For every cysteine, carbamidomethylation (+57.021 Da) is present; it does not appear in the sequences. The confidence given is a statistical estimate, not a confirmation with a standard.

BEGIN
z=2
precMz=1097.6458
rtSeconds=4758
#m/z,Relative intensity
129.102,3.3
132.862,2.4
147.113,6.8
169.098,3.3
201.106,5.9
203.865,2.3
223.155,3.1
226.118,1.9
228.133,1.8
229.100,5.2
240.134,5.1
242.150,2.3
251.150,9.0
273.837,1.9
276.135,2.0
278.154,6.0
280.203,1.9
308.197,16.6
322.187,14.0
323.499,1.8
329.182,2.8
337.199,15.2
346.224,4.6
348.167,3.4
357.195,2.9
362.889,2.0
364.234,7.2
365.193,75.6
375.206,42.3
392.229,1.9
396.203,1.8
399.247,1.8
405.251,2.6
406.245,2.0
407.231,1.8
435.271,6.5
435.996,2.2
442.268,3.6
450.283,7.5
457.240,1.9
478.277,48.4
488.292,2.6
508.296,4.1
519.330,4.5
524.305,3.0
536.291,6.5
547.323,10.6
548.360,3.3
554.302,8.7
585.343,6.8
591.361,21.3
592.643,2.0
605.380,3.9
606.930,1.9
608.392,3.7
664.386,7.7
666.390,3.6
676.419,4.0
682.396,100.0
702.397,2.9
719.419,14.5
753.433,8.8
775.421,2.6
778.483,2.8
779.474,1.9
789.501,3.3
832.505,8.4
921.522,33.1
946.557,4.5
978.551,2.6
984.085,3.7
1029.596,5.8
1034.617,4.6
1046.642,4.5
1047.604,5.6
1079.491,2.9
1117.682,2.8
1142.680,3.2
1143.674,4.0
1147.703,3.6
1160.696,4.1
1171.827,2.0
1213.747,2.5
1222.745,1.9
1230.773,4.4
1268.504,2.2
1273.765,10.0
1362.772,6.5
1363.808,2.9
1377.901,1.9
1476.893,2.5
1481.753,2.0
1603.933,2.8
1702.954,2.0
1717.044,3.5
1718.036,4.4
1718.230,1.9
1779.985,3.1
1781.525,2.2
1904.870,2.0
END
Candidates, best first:
* [+43.0058]-ALHILQLNTLLPAAPPLPMK	secure, 99%
Modifications: carbamylation on the N-terminus | Chemical formula: C102H172N26O25S | Precursor error: +2.9 ppm | Matched intensity: 76% | Backbone bonds with an ion: 17 of 19 | From protein: Neurobeachin-like protein 2 (NBEAL2, Q6ZNJ1) | Residues: 2668-2687 | Precursor neutral mass: 2193.277 Da | Residues the ladder does not order: A1-L2, P12-A13
Assignments: y1 at 147.113, y2 at 278.154, y3 at 375.206, y4 at 488.292, y5 at 585.343, y6 at 682.396, y7 at 753.433, y9 at 921.522, y10 at 1034.617, y11 at 1147.703, y13 at 1362.772, y15 at 1603.933, y18^2 at 984.085, b2 at 228.133, b3 at 365.193, b4 at 478.277, b5 at 591.361, b6 at 719.419, b7 at 832.505, b8 at 946.557, b9 at 1047.604, b11 at 1273.765, y1-H2O at 129.102, y3-H2O at 357.195, b6-NH3 at 702.397, b9-H2O at 1029.596, b10-H2O at 1142.680, a3 at 337.199, a4 at 450.283, PA internal at 169.098, PM-CO internal at 201.106, LH-CO internal at 223.155, PM internal at 229.100, PAA internal at 240.134, LQ internal at 242.150, LH internal at 251.150, PPL internal at 308.197, LNT internal at 329.182, LHI internal at 364.234, PPLP internal at 405.251, LNTL internal at 442.268, QLNT internal at 457.240, PPLPM internal at 536.291, PAAPPL internal at 547.323, b10-H2O+i at 1143.674

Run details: Biological source: Homo sapiens. Recorded for this sample: clinical group: histologically normal; time: adult; material: monocytes; extract: basic reversed-phase peptide fractionation; method: basic reversed-phase fractionation, LTQ Orbitrap Elite; fraction: 07. MS2 fragmentation method: HCD.